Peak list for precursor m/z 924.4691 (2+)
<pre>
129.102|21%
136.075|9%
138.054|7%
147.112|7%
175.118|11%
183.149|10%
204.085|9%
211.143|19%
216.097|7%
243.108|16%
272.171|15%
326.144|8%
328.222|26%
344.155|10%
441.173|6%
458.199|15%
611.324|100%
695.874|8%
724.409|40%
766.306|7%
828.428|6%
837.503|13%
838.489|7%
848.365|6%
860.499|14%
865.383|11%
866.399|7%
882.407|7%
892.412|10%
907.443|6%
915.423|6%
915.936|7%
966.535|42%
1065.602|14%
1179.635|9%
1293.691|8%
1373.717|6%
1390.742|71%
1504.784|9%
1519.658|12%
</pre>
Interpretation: TNQNPNNVEILPNQPR [secure, 99%]
Mods: none | Elemental formula: C77H126N26O27 | Precursor error: -2.7 ppm | Explained intensity: 70% | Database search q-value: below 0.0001 | Protein: Hsp70 binding protein (100122338, A0A7M7IUG2) | Location: 45-60 | Measured neutral mass: 1846.924 Da | Residues the ladder does not order: T1-N2, E9-I10, P12-Q14
Fragment annotation:
<pre>
129.102|21% [?]
136.075|9% [?]
138.054|7% [?]
147.112|7% [?]
175.118|11% [y1]
183.149|10% [internal-LP-CO]
204.085|9% [?]
211.143|19% [internal-LP]
216.097|7% [b2]
243.108|16% [internal-NQ]
272.171|15% [y2]
326.144|8% [b3-H2O]
328.222|26% [?]
344.155|10% [b3]
441.173|6% [b4-NH3]
458.199|15% [b4]
611.324|100% [y5]
695.874|8% [y12++]
724.409|40% [y6]
766.306|7% [b7-NH3]
828.428|6% [?]
837.503|13% [?]
838.489|7% [?]
848.365|6% [?]
860.499|14% [?]
865.383|11% [b8-NH3]
866.399|7% [?]
882.407|7% [b8]
892.412|10% [?]
907.443|6% [?]
915.423|6% [?]
915.936|7% [?]
966.535|42% [y8]
1065.602|14% [y9]
1179.635|9% [?]
1293.691|8% [y11]
1373.717|6% [y12-NH3]
1390.742|71% [y12]
1504.784|9% [y13]
1519.658|12% [?]
</pre>

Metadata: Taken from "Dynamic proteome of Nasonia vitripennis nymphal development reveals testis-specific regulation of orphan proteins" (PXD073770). Organism: Nasonia vitripennis. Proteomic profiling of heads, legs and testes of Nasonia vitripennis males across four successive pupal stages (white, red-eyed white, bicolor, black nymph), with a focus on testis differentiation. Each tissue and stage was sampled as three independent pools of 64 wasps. Enzyme used for proteolysis: trypsin. What were the spectra measured on? Q Exactive HF.